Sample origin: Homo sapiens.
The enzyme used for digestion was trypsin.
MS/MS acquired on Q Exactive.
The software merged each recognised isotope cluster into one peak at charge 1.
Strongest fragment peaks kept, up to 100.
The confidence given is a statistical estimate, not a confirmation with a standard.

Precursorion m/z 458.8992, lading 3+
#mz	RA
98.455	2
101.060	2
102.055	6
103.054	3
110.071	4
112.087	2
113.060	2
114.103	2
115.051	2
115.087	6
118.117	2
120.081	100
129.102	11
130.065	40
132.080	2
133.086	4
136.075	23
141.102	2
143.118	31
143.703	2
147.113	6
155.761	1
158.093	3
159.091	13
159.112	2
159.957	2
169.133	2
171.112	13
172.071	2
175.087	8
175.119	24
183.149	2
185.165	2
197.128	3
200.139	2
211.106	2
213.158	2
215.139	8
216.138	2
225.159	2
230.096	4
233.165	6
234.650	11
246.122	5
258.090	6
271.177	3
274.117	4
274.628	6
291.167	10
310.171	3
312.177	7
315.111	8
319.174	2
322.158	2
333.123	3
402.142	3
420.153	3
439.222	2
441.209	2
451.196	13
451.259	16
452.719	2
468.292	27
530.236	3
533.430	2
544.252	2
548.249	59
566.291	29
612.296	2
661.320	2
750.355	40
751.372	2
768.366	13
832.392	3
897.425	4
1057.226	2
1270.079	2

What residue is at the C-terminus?
Lysine (K)

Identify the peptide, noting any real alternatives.
GLVSWGNIPC[Carbamidomethyl]GSK
Assignment confidence: secure, 99%

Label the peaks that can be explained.
  129.102 y1-H2O
  143.118 a2
  147.113 y1
  159.091 imm(W)
  171.112 b2
  274.628 y5++
  291.167 y3
  315.111 PC[Carbamidomethyl]G internal
  402.142 PC[Carbamidomethyl]GS internal
  451.196 y4
  530.236 y5-H2O
  544.252 y10-H2O++
  548.249 y5
  832.392 y8

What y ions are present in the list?
y1, y3, y4, y5 and y8.

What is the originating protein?
Kallikrein-6 (KLK6, Q92876), residues 209 to 221.